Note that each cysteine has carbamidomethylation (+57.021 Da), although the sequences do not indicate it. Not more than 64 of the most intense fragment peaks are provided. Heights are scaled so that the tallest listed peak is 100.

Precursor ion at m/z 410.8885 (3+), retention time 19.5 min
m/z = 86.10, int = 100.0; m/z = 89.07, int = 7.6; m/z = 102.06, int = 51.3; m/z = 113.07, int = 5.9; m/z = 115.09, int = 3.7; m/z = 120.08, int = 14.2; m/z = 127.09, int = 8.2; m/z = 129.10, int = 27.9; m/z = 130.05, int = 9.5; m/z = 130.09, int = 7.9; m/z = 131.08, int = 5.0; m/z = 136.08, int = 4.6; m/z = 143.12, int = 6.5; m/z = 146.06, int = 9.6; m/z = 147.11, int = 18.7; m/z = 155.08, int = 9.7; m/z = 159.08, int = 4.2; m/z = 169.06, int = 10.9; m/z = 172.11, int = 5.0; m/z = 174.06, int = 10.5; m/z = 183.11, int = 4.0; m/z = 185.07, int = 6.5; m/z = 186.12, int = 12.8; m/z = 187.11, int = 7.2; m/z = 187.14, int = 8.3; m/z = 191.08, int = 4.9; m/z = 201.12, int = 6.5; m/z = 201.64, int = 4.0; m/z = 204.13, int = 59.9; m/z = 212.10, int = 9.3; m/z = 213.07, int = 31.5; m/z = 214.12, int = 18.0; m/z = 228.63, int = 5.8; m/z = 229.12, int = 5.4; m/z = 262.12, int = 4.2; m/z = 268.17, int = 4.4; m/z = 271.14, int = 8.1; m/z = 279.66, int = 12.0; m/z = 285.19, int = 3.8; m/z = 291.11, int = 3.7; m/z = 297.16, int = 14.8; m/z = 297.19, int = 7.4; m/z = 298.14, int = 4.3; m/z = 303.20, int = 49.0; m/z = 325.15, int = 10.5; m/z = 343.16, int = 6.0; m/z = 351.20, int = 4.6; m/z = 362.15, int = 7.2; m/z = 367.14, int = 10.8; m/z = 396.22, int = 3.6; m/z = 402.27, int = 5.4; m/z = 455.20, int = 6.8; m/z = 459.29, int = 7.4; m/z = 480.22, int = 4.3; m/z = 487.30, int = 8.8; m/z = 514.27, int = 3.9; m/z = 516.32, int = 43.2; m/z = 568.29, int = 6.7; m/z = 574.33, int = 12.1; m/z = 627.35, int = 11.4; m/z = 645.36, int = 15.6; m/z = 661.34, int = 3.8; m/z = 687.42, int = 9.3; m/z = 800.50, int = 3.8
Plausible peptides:
#1 AW(+3.99)GPGLEGGVVGK (confidence 0.85)
PTMs: oxidation to kynurenine on W2
Calculated monoisotopic mass: 1229.6404 Da
Mass error: +2.6 ppm
Backbone bonds with an ion: 8 of 12
From protein: Filamin-A (FLNA, P21333)
Position in protein: 581-593
Species: Homo sapiens
Stretches of unproven order: A1-W2, G3-L6
Assigned peaks:
m/z = 86.10, int = 100.0, ann = immonium L/I; m/z = 89.07, int = 7.6, ann = unknown; m/z = 102.06, int = 51.3, ann = immonium E; m/z = 113.07, int = 5.9, ann = unknown; m/z = 115.09, int = 3.7, ann = unknown; m/z = 120.08, int = 14.2, ann = unknown; m/z = 127.09, int = 8.2, ann = internal-GP-CO; m/z = 129.10, int = 27.9, ann = y1-H2O; m/z = 130.05, int = 9.5, ann = unknown; m/z = 130.09, int = 7.9, ann = y1-NH3; m/z = 131.08, int = 5.0, ann = unknown; m/z = 136.08, int = 4.6, ann = unknown; m/z = 143.12, int = 6.5, ann = unknown; m/z = 146.06, int = 9.6, ann = unknown; m/z = 147.11, int = 18.7, ann = y1; m/z = 155.08, int = 9.7, ann = internal-GP; m/z = 159.08, int = 4.2, ann = unknown; m/z = 169.06, int = 10.9, ann = unknown; m/z = 172.11, int = 5.0, ann = unknown; m/z = 174.06, int = 10.5, ann = unknown; m/z = 183.11, int = 4.0, ann = unknown; m/z = 185.07, int = 6.5, ann = unknown; m/z = 186.12, int = 12.8, ann = y2-H2O; m/z = 187.11, int = 7.2, ann = y2-NH3; m/z = 187.14, int = 8.3, ann = unknown; m/z = 191.08, int = 4.9, ann = unknown; m/z = 201.12, int = 6.5, ann = unknown; m/z = 201.64, int = 4.0, ann = y4^2; m/z = 204.13, int = 59.9, ann = y2; m/z = 212.10, int = 9.3, ann = internal-GPG; m/z = 213.07, int = 31.5, ann = unknown; m/z = 214.12, int = 18.0, ann = internal-GGV; m/z = 228.63, int = 5.8, ann = unknown; m/z = 229.12, int = 5.4, ann = unknown; m/z = 262.12, int = 4.2, ann = b2; m/z = 268.17, int = 4.4, ann = internal-PGL; m/z = 271.14, int = 8.1, ann = unknown; m/z = 279.66, int = 12.0, ann = unknown; m/z = 285.19, int = 3.8, ann = y3-H2O; m/z = 291.11, int = 3.7, ann = unknown; m/z = 297.16, int = 14.8, ann = unknown; m/z = 297.19, int = 7.4, ann = unknown; m/z = 298.14, int = 4.3, ann = unknown; m/z = 303.20, int = 49.0, ann = y3; m/z = 325.15, int = 10.5, ann = unknown; m/z = 343.16, int = 6.0, ann = internal-EGGV; m/z = 351.20, int = 4.6, ann = unknown; m/z = 362.15, int = 7.2, ann = unknown; m/z = 367.14, int = 10.8, ann = unknown; m/z = 396.22, int = 3.6, ann = unknown; m/z = 402.27, int = 5.4, ann = y4; m/z = 455.20, int = 6.8, ann = b5-H2O; m/z = 459.29, int = 7.4, ann = y5; m/z = 480.22, int = 4.3, ann = unknown; m/z = 487.30, int = 8.8, ann = unknown; m/z = 514.27, int = 3.9, ann = unknown; m/z = 516.32, int = 43.2, ann = y6; m/z = 568.29, int = 6.7, ann = b6-H2O; m/z = 574.33, int = 12.1, ann = unknown; m/z = 627.35, int = 11.4, ann = y7-H2O; m/z = 645.36, int = 15.6, ann = y7; m/z = 661.34, int = 3.8, ann = unknown; m/z = 687.42, int = 9.3, ann = unknown; m/z = 800.50, int = 3.8, ann = unknown

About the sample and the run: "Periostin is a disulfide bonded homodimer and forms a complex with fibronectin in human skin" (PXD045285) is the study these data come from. The sample comes from Homo sapiens. Digestion protease: trypsin. The peptide ions were fragmented by HCD; the mass spectrometer was Orbitrap Eclipse.